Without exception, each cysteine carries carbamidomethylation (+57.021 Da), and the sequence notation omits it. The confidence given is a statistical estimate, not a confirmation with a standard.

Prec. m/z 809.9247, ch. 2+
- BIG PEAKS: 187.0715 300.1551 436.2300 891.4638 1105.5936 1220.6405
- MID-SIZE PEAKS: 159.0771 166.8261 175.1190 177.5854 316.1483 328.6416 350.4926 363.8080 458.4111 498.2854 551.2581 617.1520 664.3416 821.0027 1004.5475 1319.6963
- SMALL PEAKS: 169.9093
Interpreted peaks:
y1	175.12
y3	436.23
y4	551.26
y5	664.34
y7	891.46
y8	1004.55
y9	1105.59
y11	1319.70
b2	187.07
b3	300.16
a2	159.08
int VDT	316.15
Putative peptide: DALVDTINILDFNR - almost certain
Mods: none; Intensity explained: 68%; Bonds covered: 9 of 13; Source protein: Nuclear cap-binding protein subunit 1 (MMYC01_205355, A0A175W1F6); Protein's organism: Madurella mycetomatis; Observed mass: 1617.835 Da; Order not fixed by the main ion series: D1-A2, V4-D5, N8-I9, F12-N13

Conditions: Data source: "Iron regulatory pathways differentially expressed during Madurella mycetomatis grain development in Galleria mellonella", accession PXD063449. Sample: Madurella mycetomatis. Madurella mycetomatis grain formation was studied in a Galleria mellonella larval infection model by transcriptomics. Mycelia grown 7 days in iron-deplete medium, ground in liquid nitrogen, SDS lysis, FASP tryptic digest; 250 ng peptides on Dionex RSLCnano with Q Exactive, 2 h 13 min gradient, Top15 DDA; Proteome Discoverer search. Sample details: strain: MM55; material: mycelia; treatment: iron limitation; time: 7 days; medium: iron-deplete yeast nitrogen base with glucose and glutamine, pH 6.5; extract: SDS lysate, FASP tryptic digest. Proteins were cut into peptides with trypsin. Which instrument and fragmentation? Q Exactive and HCD.